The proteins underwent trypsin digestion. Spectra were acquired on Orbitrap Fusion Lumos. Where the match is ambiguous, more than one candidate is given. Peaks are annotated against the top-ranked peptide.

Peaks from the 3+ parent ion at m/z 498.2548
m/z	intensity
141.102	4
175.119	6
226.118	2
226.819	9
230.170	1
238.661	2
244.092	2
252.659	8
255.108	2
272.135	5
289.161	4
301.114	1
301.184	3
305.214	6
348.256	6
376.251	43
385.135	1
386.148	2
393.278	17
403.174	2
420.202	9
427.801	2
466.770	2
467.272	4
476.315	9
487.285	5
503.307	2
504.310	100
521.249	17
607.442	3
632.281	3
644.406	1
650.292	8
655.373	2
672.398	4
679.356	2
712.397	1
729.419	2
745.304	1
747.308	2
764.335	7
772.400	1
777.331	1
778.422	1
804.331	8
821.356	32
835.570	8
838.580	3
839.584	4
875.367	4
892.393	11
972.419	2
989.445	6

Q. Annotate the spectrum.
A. y1 at 175.119, int. QP at 226.118, int. NE at 244.092, y2-NH3 at 272.135, y2 at 289.161, int. GNE at 301.114, tag ion at 305.214, a1 at 348.256, b1 at 376.251, y3-NH3 at 403.174, y3 at 420.202, a2 at 476.315, b2-NH3 at 487.285, b2 at 504.310, y4 at 521.249, y5-H2O at 632.281, a4 at 644.406, y5 at 650.292, b4-NH3 at 655.373, b4 at 672.398, b5-NH3 at 712.397, b5 at 729.419, y6-NH3 at 747.308, y6 at 764.335, y7-NH3 at 804.331, y7 at 821.356, y8-NH3 at 875.367, y8 at 892.393, y9-NH3 at 972.419, y9 at 989.445

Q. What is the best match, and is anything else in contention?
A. (tmtpro)-AQPAGNETMNR
Match confidence: 0.99

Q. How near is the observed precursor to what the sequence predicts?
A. The calculated m/z is 498.2548, so the error is +0.1 ppm.